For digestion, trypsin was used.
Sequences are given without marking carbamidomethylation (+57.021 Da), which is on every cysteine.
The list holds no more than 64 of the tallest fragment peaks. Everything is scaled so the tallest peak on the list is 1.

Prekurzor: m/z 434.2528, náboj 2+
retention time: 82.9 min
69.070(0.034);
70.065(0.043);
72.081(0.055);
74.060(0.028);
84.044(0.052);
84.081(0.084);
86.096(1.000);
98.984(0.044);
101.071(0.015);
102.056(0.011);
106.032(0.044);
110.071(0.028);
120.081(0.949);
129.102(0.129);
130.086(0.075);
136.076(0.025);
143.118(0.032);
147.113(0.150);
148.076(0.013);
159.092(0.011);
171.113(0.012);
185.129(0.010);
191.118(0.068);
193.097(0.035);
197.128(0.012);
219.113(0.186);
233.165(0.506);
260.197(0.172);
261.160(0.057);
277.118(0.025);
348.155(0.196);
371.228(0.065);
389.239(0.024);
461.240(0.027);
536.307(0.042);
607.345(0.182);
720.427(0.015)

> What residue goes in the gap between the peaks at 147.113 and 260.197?
The gap amounts to 113.084; the matching residue is leucine or isoleucine (L/I) at residue mass 113.084.

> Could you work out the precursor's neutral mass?
Mass (neutral) 866.491 Da, computed as (m/z − 1.00728) × 2.

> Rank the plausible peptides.
- FIAFEIK (0.99)

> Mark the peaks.
- imm. E-H2O, 84.044
- imm. K-NH3, 84.081
- imm. L/I, 86.096
- imm. E, 102.056
- imm. F, 120.081
- y1-H2O, 129.102
- y1-NH3, 130.086
- y1, 147.113
- internal IA, 185.129
- internal AF-CO, 191.118
- internal AF, 219.113
- a2, 233.165
- y2, 260.197
- b2, 261.160
- internal FE, 277.118
- internal AFE, 348.155
- y3-H2O, 371.228
- y3, 389.239
- internal IAFE, 461.240
- y4, 536.307
- y5, 607.345
- y6, 720.427

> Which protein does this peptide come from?
Uncharacterized protein (A0A0D3RKV4, Helicobacter pylori), residues 161 to 167 (other genes whose proteins hold it: 1).

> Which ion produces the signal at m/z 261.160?
m/z 261.160 represents b2, namely the first 2 residues (FI), charge 1+.